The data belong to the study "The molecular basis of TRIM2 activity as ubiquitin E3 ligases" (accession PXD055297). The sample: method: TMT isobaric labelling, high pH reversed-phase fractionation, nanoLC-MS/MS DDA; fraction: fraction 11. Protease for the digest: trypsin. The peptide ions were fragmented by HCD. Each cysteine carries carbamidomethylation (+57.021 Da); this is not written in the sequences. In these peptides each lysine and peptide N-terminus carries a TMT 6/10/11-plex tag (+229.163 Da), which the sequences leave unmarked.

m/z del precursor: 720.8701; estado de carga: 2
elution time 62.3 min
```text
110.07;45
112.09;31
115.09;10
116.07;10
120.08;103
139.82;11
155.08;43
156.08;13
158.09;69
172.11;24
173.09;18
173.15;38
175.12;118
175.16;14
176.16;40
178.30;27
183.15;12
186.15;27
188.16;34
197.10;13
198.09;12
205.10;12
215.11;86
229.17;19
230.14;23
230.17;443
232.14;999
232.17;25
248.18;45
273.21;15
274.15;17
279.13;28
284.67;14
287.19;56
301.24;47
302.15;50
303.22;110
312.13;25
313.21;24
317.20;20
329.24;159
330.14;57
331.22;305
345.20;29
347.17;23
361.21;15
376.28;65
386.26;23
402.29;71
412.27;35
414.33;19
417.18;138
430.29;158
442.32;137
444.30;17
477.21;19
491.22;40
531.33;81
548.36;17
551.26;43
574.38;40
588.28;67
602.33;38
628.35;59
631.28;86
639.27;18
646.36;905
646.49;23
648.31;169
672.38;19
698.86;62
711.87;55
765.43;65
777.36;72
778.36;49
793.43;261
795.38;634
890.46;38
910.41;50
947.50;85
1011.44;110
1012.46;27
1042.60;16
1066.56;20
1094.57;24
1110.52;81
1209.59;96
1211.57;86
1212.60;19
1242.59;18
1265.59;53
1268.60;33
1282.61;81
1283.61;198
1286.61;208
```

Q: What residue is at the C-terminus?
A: That is arginine (R).

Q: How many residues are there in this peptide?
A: Residues: 11.

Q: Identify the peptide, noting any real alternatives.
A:
1) TVTDFPGFDGR (prob. 99%)

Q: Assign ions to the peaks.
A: 112.09 -> Imm-R-17, 120.08 -> Imm-F, 155.08 -> internal PG, 158.09 -> y(1)-17, 175.12 -> y(1), 205.10 -> internal GF, 215.11 -> y(2)-17, 230.17 -> tag ion, 232.14 -> y(2), 302.15 -> internal FPG, 303.22 -> a(1), 330.14 -> y(3)-17, 331.22 -> b(1), 347.17 -> y(3), 402.29 -> a(2), 412.27 -> b(2)-18, 417.18 -> internal DFPG, 430.29 -> b(2), 477.21 -> y(4)-17, 531.33 -> b(3), 551.26 -> y(5), 628.35 -> b(4)-18, 631.28 -> y(6)-17, 646.36 -> b(4), 648.31 -> y(6), 711.87 -> parent-18^2+, 765.43 -> a(5), 777.36 -> y(7)-18, 778.36 -> y(7)-17, 793.43 -> b(5), 795.38 -> y(7), 910.41 -> y(8), 947.50 -> b(7), 1011.44 -> y(9), 1094.57 -> b(8), 1110.52 -> y(10), 1209.59 -> b(9)

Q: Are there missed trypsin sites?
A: None.

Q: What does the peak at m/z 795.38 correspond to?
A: Peak at m/z 795.38, assigned y(7): the last 7 residues (FPGFDGR), charge 1+.

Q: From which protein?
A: Annexin A5 (Anxa5, P48036, Mus musculus), residues 6 to 16.